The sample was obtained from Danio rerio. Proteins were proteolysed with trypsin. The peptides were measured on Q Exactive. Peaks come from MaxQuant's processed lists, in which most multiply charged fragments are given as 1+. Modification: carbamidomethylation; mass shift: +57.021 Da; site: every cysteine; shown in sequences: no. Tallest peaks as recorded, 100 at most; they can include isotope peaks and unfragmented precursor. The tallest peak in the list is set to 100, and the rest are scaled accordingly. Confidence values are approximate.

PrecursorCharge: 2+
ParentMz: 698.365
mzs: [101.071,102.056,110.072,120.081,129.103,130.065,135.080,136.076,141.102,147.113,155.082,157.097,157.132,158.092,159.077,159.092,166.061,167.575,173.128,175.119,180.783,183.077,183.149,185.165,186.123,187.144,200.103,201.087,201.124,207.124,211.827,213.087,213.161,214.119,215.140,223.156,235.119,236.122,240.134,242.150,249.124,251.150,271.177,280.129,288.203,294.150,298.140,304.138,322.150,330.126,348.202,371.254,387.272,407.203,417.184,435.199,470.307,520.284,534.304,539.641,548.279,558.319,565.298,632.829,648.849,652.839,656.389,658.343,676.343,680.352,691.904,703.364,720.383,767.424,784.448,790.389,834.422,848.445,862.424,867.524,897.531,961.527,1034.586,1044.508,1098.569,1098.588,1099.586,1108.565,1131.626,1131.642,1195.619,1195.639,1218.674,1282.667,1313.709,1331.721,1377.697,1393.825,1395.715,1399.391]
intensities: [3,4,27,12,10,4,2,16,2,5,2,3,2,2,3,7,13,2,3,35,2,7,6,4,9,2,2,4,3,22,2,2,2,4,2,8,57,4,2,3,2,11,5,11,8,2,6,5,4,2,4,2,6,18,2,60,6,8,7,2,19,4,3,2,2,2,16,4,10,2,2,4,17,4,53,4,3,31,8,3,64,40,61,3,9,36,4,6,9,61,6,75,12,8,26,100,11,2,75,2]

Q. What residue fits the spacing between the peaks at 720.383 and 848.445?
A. The gap amounts to 128.062; the matching residue is glutamine (Q) at residue mass 128.059.

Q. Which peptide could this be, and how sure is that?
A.
* [Acetyl]-ASPHLQWM[Oxidation]VIR (99%)

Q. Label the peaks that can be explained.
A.
175.119,y1
288.203,y2
387.272,y3
534.304,y4
720.383,y5
848.445,y6
961.527,y7
1098.588,y8
1195.639,y9
1282.667,y10
201.087,b2
298.140,b3
435.199,b4
548.279,b5
676.343,b6
862.424,b7
158.092,y1-NH3
271.177,y2-NH3
470.307,y4-CH4SO
656.389,y5-CH4SO
703.364,y5-NH3
784.448,y6-CH4SO
897.531,y7-CH4SO
1034.586,y8-CH4SO
1131.642,y9-CH4SO
1218.674,y10-CH4SO
632.829,y10-H2O++
183.077,b2-H2O
280.129,b3-H2O
417.184,b4-H2O
407.203,a4
520.284,a5
834.422,a7
1395.715,parent
304.138,internal SPH-H2O
322.150,internal SPH
348.202,internal PHL
101.071,imm. Q
110.072,imm. H
159.092,imm. W
1099.586,y8 isotope

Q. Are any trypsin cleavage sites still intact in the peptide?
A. Missed sites: 0.

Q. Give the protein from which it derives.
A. Large ribosomal subunit protein eL28 (rpl28, A0A286YBP4), residues 15 to 25.

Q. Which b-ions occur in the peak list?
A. b2, b3, b4, b5, b6 and b7.

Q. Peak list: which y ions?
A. y1, y2, y3, y4, y5, y6, y7, y8, y9 and y10.